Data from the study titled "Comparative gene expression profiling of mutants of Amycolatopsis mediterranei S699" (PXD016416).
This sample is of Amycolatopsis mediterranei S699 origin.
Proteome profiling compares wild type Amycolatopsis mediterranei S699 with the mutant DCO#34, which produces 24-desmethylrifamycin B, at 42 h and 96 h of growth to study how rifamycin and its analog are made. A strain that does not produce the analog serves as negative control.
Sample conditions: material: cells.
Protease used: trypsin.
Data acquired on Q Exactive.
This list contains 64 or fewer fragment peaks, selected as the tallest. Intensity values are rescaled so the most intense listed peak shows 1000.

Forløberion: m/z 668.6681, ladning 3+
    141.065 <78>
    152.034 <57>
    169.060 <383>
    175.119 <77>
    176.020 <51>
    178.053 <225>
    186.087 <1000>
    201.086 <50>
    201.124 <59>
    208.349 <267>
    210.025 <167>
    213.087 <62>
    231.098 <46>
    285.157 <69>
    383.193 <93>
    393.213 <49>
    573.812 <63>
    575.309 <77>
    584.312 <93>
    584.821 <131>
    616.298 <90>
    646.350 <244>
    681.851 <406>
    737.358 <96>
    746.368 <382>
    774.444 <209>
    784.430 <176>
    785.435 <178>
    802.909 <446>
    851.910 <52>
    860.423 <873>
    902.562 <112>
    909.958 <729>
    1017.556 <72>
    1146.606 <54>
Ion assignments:
b2 186.087
y15++ 860.423
y16++ 909.958
y14++ 802.909
y12++ 681.851
b2-NH3 169.060
y13++ 746.368
y6 646.350
y7 774.444
y13-H2O++ 737.358
y1 175.119
y5 575.309
y9 1017.556
b3 285.157
y10++ 573.812
TE-H2O internal 213.087
y10 1146.606
y15-NH3++ 851.910
TE internal 231.098
Sequence: GQVDLESEEDKKATEVAR
ID confidence: high
Other candidates: none
Mass error: +0.9 ppm | Explained intensity: 74% | Bond coverage: 11 of 17 | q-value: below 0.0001 | Protein match: Chaperone protein HtpG (htpG, A0A9R0NYC8) | Protein positions: 485-502 | Species: Amycolatopsis mediterranei | Neutral mass: 2002.982 Da | Order taken from the database: G1-Q2, S7-E8, D10-K11, T14-A17